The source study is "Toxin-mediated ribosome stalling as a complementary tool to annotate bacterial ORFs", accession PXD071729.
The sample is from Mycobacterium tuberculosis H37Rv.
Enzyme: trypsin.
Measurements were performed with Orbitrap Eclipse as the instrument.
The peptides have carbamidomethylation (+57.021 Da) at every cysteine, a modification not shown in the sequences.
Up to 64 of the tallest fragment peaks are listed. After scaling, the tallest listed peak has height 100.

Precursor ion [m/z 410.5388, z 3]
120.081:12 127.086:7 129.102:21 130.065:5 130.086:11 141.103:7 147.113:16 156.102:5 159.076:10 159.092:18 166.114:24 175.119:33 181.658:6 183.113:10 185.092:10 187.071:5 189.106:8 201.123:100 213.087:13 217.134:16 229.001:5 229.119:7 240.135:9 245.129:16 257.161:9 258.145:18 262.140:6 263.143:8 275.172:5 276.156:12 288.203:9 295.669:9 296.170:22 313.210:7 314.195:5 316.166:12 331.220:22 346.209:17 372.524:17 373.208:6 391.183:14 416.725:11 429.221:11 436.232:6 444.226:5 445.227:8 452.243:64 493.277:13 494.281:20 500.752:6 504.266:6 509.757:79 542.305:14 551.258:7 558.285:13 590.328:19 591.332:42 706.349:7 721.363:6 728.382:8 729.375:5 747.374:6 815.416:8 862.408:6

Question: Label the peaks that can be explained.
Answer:
m/z 175.119: y1
m/z 331.220: y2
m/z 166.114: y2++
m/z 373.208: y5++
m/z 416.725: y6++
m/z 452.243: y7++
m/z 509.757: y8++
m/z 558.285: y9++
m/z 372.524: y9+++
m/z 313.210: y2-H2O
m/z 314.195: y2-NH3
m/z 429.221: y3-NH3
m/z 542.305: y4-NH3
m/z 728.382: y5-NH3
m/z 815.416: y6-NH3
m/z 500.752: y8-H2O++
m/z 159.092: imm W

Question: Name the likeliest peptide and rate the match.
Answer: GGPDASWLDRR (prob. 99%)